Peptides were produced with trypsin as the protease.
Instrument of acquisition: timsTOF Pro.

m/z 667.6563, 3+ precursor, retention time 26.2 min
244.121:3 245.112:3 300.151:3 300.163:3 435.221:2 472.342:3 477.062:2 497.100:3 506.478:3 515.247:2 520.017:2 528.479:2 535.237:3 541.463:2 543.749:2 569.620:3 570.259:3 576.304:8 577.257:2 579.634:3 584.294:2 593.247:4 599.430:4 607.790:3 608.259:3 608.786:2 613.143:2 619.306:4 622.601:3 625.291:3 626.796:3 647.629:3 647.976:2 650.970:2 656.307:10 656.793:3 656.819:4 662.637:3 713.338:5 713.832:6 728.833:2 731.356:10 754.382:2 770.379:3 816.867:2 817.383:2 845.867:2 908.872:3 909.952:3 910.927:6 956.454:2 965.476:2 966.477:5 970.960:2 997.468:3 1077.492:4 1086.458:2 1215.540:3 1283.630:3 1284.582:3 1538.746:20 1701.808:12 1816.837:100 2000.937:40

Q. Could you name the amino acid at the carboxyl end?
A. That is glutamate (E).

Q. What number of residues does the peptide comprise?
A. Residue count: 19.

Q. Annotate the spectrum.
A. b3+ 300.151, y5+ 535.237, b5+ 576.304, y12++ 607.790, b12-H2O++ 626.796, y13++ 656.307, y14++ 713.338, y7+ 731.356, b7-NH3+ 770.379, y18-H2O++ 956.454, y18++ 965.476, y11+ 1077.492, y15+ 1538.746, y16+ 1701.808, y17+ 1816.837

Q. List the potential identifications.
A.
#1 AIDYLNPHGTSTPVGDSKE 99%